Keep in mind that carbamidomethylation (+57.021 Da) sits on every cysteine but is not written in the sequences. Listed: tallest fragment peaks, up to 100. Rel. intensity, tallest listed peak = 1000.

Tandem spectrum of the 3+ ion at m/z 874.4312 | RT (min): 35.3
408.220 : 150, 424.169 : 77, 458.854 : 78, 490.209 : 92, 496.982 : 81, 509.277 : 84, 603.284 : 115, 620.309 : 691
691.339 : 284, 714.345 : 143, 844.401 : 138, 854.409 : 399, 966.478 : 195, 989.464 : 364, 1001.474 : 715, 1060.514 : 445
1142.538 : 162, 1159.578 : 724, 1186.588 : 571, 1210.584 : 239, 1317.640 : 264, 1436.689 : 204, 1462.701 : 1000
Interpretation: KLENNDFAGAVFEGKFYAPDNFK
Certainty: 90%
PTMs: none | Molecular formula: C122H173N29O36 | Precursor mass error: +4.6 ppm | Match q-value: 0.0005
Assignments:
ion	m/z
y_3	408.220
y_5	620.309
y_6	691.339
y_7	854.409
y_8	1001.474
y_10	1186.588
y_12	1462.701
b_6	714.345
b_9	989.464
b_10	1060.514
b_11	1159.578
y_5-NH3	603.284
b_11-NH3	1142.538

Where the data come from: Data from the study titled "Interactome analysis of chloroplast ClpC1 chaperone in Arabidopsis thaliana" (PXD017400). The sample was prepared from Arabidopsis thaliana. Sample conditions: material: rosette leaf, StrepTactin affinity eluate. The proteins underwent trypsin digestion. The data come from Q Exactive.